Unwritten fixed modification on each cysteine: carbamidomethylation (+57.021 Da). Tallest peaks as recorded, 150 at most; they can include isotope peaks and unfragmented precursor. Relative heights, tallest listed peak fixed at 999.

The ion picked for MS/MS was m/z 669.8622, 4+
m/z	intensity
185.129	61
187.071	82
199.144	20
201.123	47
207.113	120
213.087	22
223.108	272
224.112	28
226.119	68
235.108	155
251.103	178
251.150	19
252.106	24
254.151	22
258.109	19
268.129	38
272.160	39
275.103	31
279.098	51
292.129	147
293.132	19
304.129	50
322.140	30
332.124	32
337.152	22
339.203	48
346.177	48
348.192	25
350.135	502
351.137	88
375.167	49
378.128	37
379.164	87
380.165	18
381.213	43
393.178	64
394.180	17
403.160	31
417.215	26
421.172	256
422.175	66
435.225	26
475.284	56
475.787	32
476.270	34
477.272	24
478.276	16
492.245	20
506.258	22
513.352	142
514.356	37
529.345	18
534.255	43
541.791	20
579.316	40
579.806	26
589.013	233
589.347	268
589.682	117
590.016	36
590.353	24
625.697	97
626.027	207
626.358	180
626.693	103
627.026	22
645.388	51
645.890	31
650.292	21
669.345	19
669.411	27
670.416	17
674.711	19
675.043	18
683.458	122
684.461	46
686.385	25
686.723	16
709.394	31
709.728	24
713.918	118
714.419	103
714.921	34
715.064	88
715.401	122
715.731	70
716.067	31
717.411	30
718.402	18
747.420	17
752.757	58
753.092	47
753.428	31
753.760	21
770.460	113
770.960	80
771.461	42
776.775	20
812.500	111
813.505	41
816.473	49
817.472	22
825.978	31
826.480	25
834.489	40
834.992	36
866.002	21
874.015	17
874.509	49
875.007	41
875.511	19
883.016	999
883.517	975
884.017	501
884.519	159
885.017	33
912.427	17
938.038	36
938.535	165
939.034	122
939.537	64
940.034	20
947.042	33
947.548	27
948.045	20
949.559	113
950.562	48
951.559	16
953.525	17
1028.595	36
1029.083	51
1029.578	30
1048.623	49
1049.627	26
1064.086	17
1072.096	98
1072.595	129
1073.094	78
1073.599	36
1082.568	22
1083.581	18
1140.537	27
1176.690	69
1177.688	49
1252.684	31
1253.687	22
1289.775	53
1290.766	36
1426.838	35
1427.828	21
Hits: {"ADYAISYQPQLHLQVHEGLPLKR": "99%"}
Chemical formula: C122H190N34O34
Backbone bonds with an ion: 16 of 22
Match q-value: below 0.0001
Protein: NlpA lipoprotein (Pden_0036, A1AY09)
Position in protein: 74-96
Organism: Paracoccus denitrificans
Measured neutral mass: 2675.420 Da
Residues the ladder does not order: A1-D2, S6-Y7, G18-L19, P20-R23
Explained peaks:
y4 513.352
y6 683.458
y7 812.500
y8 949.559
y8(2+) 475.284
y9 1048.623
y10 1176.690
y11 1289.775
y11(2+) 645.388
y12 1426.838
y12(2+) 713.918
y13(2+) 770.460
y14(2+) 834.489
y15(2+) 883.016
y15(3+) 589.013
y16(2+) 947.042
y18(2+) 1072.096
y18(3+) 715.064
y19(3+) 752.757
b2 187.071
b3 350.135
b4 421.172
b5 534.255
y14-17(2+) 825.978
y15-18(2+) 874.015
y15-17(2+) 874.509
y16-18(2+) 938.038
y16-17(2+) 938.535
b3-18 332.124
b4-18 403.160
a3 322.140
a4 393.178
a5 506.258
int AI 185.129
int IS 201.123
int YA-28 207.113
int SY-28 223.108
int QP 226.119
int YA 235.108
int SY 251.103
int LH 251.150
int AIS-18 254.151
int AIS 272.160
int DY 279.098
int YQ 292.129
int PQL 339.203
int YAI 348.192
int SYQ 379.164
int YAIS 435.225
int HLQV 478.276
int ISYQ 492.245
int PQLHL 589.347
int SY-28 13C 224.112
int SY 13C 252.106
int YQ 13C 293.132
b3 13C 351.137
int SYQ 13C 380.165
a4 13C 394.180
b4 13C 422.175
y8(2+) 13C 475.787
y4 13C 514.356
int PQLHL 13C 590.353
y11(2+) 13C 645.890
y6 13C 684.461
y12(2+) 13C 714.419
y12(2+) 13C2 714.921
y18(3+) 13C 715.401
y18(3+) 13C2 715.731
y18(3+) 13C3 716.067
y19(3+) 13C 753.092
y19(3+) 13C2 753.428
y19(3+) 13C3 753.760
y13(2+) 13C 770.960
y13(2+) 13C2 771.461
y7 13C 813.505
y14-17(2+) 13C 826.480
y14(2+) 13C 834.992
y15-17(2+) 13C 875.007
y15-17(2+) 13C2 875.511
y15(2+) 13C 883.517
y15(2+) 13C2 884.017
y15(2+) 13C3 884.519
y16-17(2+) 13C 939.034
y16-17(2+) 13C2 939.537
y16-17(2+) 13C3 940.034
y16(2+) 13C 947.548
y16(2+) 13C2 948.045
y8 13C 950.562
y8 13C2 951.559
y9 13C 1049.627
y18(2+) 13C 1072.595
y18(2+) 13C2 1073.094
y18(2+) 13C3 1073.599
y10 13C 1177.688

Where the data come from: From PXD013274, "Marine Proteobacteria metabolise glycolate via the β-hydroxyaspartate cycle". Species of origin: Paracoccus denitrificans PD1222. Experimental condition: strain: PD1222; material: cells; time: mid-exponential phase; extract: SDS lysate, tryptic peptides (SP3). Proteolysis: trypsin. Mass spectrometer: Q Exactive.